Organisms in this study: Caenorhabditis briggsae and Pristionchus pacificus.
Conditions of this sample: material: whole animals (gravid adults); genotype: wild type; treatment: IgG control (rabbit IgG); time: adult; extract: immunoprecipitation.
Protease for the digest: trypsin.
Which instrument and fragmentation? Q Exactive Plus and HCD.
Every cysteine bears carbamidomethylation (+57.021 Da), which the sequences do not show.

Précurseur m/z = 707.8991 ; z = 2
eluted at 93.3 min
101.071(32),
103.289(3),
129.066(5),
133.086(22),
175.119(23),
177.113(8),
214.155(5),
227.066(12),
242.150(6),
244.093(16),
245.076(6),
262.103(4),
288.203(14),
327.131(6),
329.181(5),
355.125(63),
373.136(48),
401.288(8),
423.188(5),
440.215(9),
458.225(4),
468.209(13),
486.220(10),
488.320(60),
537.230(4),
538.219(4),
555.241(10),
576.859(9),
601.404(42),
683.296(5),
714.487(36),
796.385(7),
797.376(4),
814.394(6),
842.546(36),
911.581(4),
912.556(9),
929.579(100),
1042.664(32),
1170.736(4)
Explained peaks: imm(Q) (101.071), y1+ (175.119), int(QL-CO) (214.155), b2-H2O+ (227.066), int(QL) (242.150), int(DQ) (244.093), b2+ (245.076), y2+ (288.203), int(QLS) (329.181), b3-H2O+ (355.125), b3+ (373.136), y3+ (401.288), a4+ (458.225), b4-H2O+ (468.209), b4+ (486.220), y4+ (488.320), b5-H2O+ (555.241), y10-H2O++ (576.859), y5+ (601.404), b6-H2O+ (683.296), y6+ (714.487), b7-H2O+ (796.385), b7-NH3+ (797.376), b7+ (814.394), y7+ (842.546), y8-NH3+ (912.556), y8+ (929.579), y9+ (1042.664)
Potential peptides: {"EDQLSQLISLIR": "very high"}
Chemical formula: C61H107N17O21
Explained intensity: 89%
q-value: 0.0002